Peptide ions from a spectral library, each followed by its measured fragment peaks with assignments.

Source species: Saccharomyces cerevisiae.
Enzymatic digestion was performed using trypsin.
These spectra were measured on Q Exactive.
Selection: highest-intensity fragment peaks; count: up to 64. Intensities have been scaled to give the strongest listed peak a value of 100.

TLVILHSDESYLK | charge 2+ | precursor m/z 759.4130
mass=110.071;height=16 <H immonium>, mass=120.081;height=7, mass=129.102;height=31 <y1-H2O>, mass=130.086;height=20 <y1-NH3>, mass=136.075;height=33 <Y immonium>, mass=147.112;height=26 <y1>, mass=175.118;height=9, mass=185.164;height=13 <internal LV-CO>,
mass=187.144;height=68 <a2>, mass=212.103;height=4, mass=213.158;height=11 <internal LV>, mass=215.138;height=100 <b2>, mass=226.118;height=7, mass=251.150;height=7 <internal LH>, mass=260.196;height=17 <y2>, mass=269.185;height=7,
mass=301.186;height=7, mass=314.207;height=82 <b3>, mass=358.208;height=16, mass=399.294;height=7 <a4>, mass=405.214;height=3, mass=427.290;height=27 <b4>, mass=489.731;height=13 <y8++>, mass=510.291;height=10 <y4>,
mass=514.261;height=6, mass=537.265;height=4 <y9-H2O++>, mass=546.271;height=11 <y9++>, mass=556.278;height=8, mass=602.810;height=10 <y10++>, mass=628.299;height=4, mass=639.331;height=13 <y5>, mass=645.324;height=7,
mass=647.320;height=7, mass=652.344;height=11 <y11++>, mass=655.348;height=12, mass=677.432;height=8 <b6>, mass=701.342;height=9, mass=702.354;height=4, mass=754.428;height=14, mass=755.416;height=7,
mass=823.387;height=3 <y7-H2O>, mass=832.348;height=11, mass=841.390;height=44 <y7>, mass=850.372;height=7, mass=851.392;height=3, mass=867.500;height=6, mass=907.906;height=6, mass=938.546;height=3,
mass=945.426;height=10, mass=955.396;height=6, mass=960.432;height=10 <y8-H2O>, mass=978.451;height=61 <y8>, mass=1008.551;height=5, mass=1009.563;height=6, mass=1022.454;height=3, mass=1077.538;height=10,
mass=1078.555;height=6, mass=1091.533;height=45 <y9>, mass=1095.562;height=5 <b10>, mass=1204.617;height=25 <y10>, mass=1240.609;height=10 <b11-H2O>, mass=1258.617;height=7 <b11>, mass=1303.692;height=11 <y11>, mass=1304.678;height=8
Chance of being right: 0.99

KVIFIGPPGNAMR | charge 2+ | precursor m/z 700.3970
mass=101.107;height=6 <a1>, mass=110.071;height=19, mass=120.080;height=9 <F immonium>, mass=129.102;height=60, mass=136.075;height=39, mass=147.112;height=7, mass=175.118;height=7 <y1>, mass=183.149;height=16,
mass=197.164;height=8, mass=211.143;height=8 <b2-NH3>, mass=215.138;height=9, mass=216.097;height=8, mass=223.154;height=7, mass=232.140;height=30, mass=261.158;height=9 <internal IF>, mass=313.258;height=5 <a3>,
mass=323.243;height=7 <b3-H2O>, mass=460.328;height=7 <a4>, mass=488.321;height=8 <b4>, mass=573.406;height=6 <a5>, mass=601.404;height=9 <b5>, mass=630.419;height=7, mass=709.358;height=8, mass=742.357;height=40 <y7>,
mass=799.384;height=100 <y8>, mass=822.442;height=8, mass=912.476;height=31 <y9>, mass=913.468;height=8, mass=1059.537;height=38 <y10>, mass=1147.607;height=7, mass=1148.600;height=8, mass=1172.610;height=30 <y11>
Chance of being right: 0.99

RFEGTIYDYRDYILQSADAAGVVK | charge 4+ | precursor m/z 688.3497
mass=198.086;height=9, mass=199.180;height=36 <internal IL-CO>, mass=211.107;height=7, mass=227.175;height=19 <internal IL>, mass=228.133;height=58 <internal AGV>, mass=242.150;height=12 <internal LQ>, mass=244.091;height=10, mass=246.180;height=20 <y2>,
mass=249.159;height=18 <internal IY-CO>, mass=277.153;height=11 <internal IY>, mass=315.129;height=12 <internal DAAG>, mass=318.110;height=9, mass=327.203;height=15 <internal AGVV>, mass=402.270;height=19 <y4>, mass=412.751;height=15, mass=414.196;height=10,
mass=433.216;height=5 <b3>, mass=464.246;height=8 <y10-H2O++>, mass=473.306;height=20 <y5>, mass=515.362;height=4, mass=544.343;height=30 <y6>, mass=563.280;height=8, mass=572.266;height=9, mass=591.286;height=18 <b5>,
mass=659.369;height=61 <y7>, mass=660.846;height=17, mass=661.345;height=19, mass=676.368;height=4, mass=683.346;height=10, mass=704.371;height=20 <b6>, mass=708.829;height=38 <b11++>, mass=711.344;height=16,
mass=717.386;height=22, mass=717.884;height=33, mass=727.442;height=9, mass=730.408;height=32 <y8>, mass=751.393;height=14, mass=774.894;height=13, mass=775.397;height=36, mass=790.359;height=61 <b12++>,
mass=800.927;height=4, mass=817.437;height=82 <y9>, mass=824.502;height=64, mass=832.906;height=37, mass=846.415;height=7, mass=846.902;height=100 <b13++>, mass=867.937;height=25, mass=868.438;height=54,
mass=874.461;height=10, mass=889.447;height=18, mass=903.445;height=51 <b14++>, mass=917.477;height=8, mass=917.971;height=21, mass=927.486;height=7 <y10-H2O>, mass=928.468;height=25 <y10-NH3>, mass=931.974;height=18,
mass=937.586;height=15, mass=945.499;height=17 <y10>, mass=967.467;height=12 <b15++>, mass=967.970;height=19 <b15++ iso1>, mass=982.459;height=55 <b8>, mass=999.474;height=9, mass=1002.478;height=11 <b16-NH3++>, mass=1098.545;height=14
Chance of being right: 0.99

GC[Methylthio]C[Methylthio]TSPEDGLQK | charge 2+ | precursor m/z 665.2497
mass=101.071;height=7 <Q immonium>, mass=110.071;height=19, mass=115.087;height=9, mass=122.009;height=32, mass=129.102;height=14 <y1-H2O>, mass=130.086;height=8 <y1-NH3>, mass=131.027;height=15, mass=136.076;height=8,
mass=147.113;height=12 <y1>, mass=159.076;height=8, mass=167.081;height=7, mass=171.077;height=15, mass=175.119;height=14, mass=179.031;height=24 <a2>, mass=187.144;height=70, mass=207.025;height=29 <b2>,
mass=212.102;height=33, mass=215.139;height=54, mass=223.056;height=8, mass=226.118;height=18, mass=233.040;height=7, mass=258.144;height=10 <y2-NH3>, mass=275.172;height=11 <y2>, mass=276.046;height=10,
mass=278.114;height=9, mass=286.176;height=8, mass=305.181;height=7, mass=342.128;height=6 <internal PED>, mass=356.023;height=7 <b3>, mass=359.083;height=8, mass=375.163;height=11, mass=377.094;height=9,
mass=383.139;height=6, mass=393.702;height=16 <y7++>, mass=420.208;height=7, mass=445.276;height=18 <y4>, mass=446.753;height=14, mass=512.234;height=7 <internal PEDGL>, mass=523.270;height=15, mass=550.262;height=6,
mass=551.263;height=27, mass=559.306;height=8, mass=559.809;height=9, mass=560.306;height=18 <y5>, mass=572.263;height=8, mass=587.348;height=7, mass=590.258;height=11, mass=640.293;height=8 <internal PEDGLQ>,
mass=658.392;height=13, mass=662.336;height=7, mass=689.344;height=8 <y6>, mass=768.386;height=6 <y7-H2O>, mass=786.397;height=100 <y7>, mass=795.438;height=7, mass=855.424;height=7 <y8-H2O>, mass=873.429;height=39 <y8>,
mass=892.497;height=63, mass=974.478;height=17 <y9>, mass=975.468;height=6, mass=1046.480;height=10, mass=1117.607;height=41, mass=1123.471;height=8 <y10>, mass=1231.641;height=7, mass=1332.685;height=7
Chance of being right: 0.99

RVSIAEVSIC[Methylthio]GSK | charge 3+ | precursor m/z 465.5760
mass=102.055;height=26 <E immonium>, mass=110.071;height=5, mass=120.080;height=31 <b2-NH3++>, mass=123.080;height=4, mass=125.060;height=3, mass=129.102;height=27 <y1-H2O>, mass=130.049;height=3, mass=130.086;height=14 <y1-NH3>,
mass=133.085;height=5, mass=136.075;height=14, mass=147.112;height=14 <y1>, mass=157.133;height=13 <internal IA-CO>, mass=158.963;height=5, mass=165.101;height=11, mass=169.085;height=4, mass=171.148;height=11,
mass=173.128;height=22 <internal SI-CO>, mass=175.118;height=4, mass=185.127;height=3 <internal IA>, mass=185.164;height=42, mass=187.106;height=3 <internal VS>, mass=187.143;height=4, mass=199.179;height=10, mass=201.085;height=4 <internal AE>,
mass=201.122;height=16 <internal SI>, mass=213.158;height=12, mass=215.137;height=3, mass=216.131;height=3 <y2-H2O>, mass=229.117;height=5 <internal EV>, mass=234.143;height=4 <y2>, mass=254.148;height=3, mass=260.195;height=10,
mass=279.169;height=3, mass=282.180;height=5, mass=291.165;height=19 <y3>, mass=300.154;height=3 <internal AEV>, mass=343.207;height=12 <b3>, mass=355.068;height=17, mass=361.025;height=4, mass=362.026;height=10,
mass=373.186;height=4, mass=413.236;height=3 <internal IAEV>, mass=428.297;height=22 <a4>, mass=432.081;height=3, mass=440.162;height=54 <y4>, mass=456.291;height=45 <b4>, mass=499.332;height=14 <a5>, mass=519.290;height=36,
mass=527.327;height=55 <b5>, mass=553.239;height=17 <y5>, mass=628.374;height=25 <a6>, mass=629.366;height=4, mass=637.303;height=6, mass=638.356;height=12 <b6-H2O>, mass=640.275;height=68 <y6>, mass=656.369;height=100 <b6>,
mass=703.307;height=4, mass=719.404;height=28, mass=721.335;height=3 <y7-H2O>, mass=739.341;height=22 <y7>, mass=755.438;height=11 <b7>, mass=818.478;height=5, mass=881.479;height=4, mass=998.507;height=3
Chance of being right: 0.99